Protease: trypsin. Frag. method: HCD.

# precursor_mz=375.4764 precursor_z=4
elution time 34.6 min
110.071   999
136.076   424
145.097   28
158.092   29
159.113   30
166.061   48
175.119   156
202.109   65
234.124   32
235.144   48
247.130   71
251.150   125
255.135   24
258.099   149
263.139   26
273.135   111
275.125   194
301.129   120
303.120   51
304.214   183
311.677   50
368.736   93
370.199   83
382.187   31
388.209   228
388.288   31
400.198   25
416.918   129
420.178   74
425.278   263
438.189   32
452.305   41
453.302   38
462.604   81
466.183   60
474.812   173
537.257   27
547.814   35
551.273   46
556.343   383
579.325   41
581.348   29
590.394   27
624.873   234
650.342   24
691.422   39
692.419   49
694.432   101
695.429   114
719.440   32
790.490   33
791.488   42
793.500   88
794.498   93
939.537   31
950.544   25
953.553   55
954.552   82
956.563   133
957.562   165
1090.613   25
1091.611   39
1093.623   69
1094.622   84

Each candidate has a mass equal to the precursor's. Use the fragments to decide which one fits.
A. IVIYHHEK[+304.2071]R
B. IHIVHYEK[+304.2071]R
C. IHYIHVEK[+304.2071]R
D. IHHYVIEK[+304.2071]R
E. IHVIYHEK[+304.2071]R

Candidate D: IHHYVIEK[+304.2071]R.

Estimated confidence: almost certain
Fragment assignments:
Imm-H: 110.071
Imm-Y: 136.076
y1-NH3: 158.092
y1: 175.119
int YV-CO: 235.144
int HH-CO: 247.130
b2: 251.150
int YV: 263.139
int HY-CO: 273.135
int HH: 275.125
int HY: 301.129
y2^2+: 304.214
y3^2+: 368.736
b3-H2O: 370.199
b3: 388.209
int HYV: 400.198
y7^3+: 416.918
y4^2+: 425.278
int HHY: 438.189
y8^3+: 462.604
y5^2+: 474.812
int HHYV: 537.257
b4: 551.273
y6^2+: 556.343
y2-NH3: 590.394
y7^2+: 624.873
b5: 650.342
y3-NH3: 719.440